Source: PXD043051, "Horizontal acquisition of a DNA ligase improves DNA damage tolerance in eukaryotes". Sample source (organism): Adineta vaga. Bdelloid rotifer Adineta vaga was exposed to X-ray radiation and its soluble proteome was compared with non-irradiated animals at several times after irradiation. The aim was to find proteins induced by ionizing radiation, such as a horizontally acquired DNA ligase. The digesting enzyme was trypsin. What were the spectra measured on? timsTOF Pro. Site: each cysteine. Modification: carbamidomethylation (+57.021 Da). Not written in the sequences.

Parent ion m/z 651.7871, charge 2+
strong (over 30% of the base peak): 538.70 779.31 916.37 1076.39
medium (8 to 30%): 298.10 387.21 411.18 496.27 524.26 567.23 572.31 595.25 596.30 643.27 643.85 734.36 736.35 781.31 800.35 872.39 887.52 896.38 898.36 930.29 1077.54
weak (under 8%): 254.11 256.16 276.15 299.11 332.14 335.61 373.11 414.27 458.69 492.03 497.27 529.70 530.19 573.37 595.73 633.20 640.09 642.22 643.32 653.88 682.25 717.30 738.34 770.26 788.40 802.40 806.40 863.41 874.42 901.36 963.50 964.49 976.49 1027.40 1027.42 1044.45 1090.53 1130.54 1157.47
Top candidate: LICHPDCMEK (prob. 99%)
Modified residues: only the fixed ones; Calculated monoisotopic mass: 1301.5566 Da; Error: +2.3 ppm; Explained intensity: 61%; Precursor neutral mass: 1301.560 Da
Ion assignments:
276.15  y2
567.23  y4
682.25  y5
779.31  y6
916.37  y7
458.69  y7^2
1076.39  y8
538.70  y8^2
595.25  y9^2
387.21  b3
524.26  b4
736.35  b6
896.38  b7
1027.42  b8
898.36  y7-H2O
529.70  y8-H2O^2
530.19  y8-NH3^2
496.27  a4
643.27  prec-NH3^2
298.10  int. CH
411.18  int. ICH
633.20  int. PDCME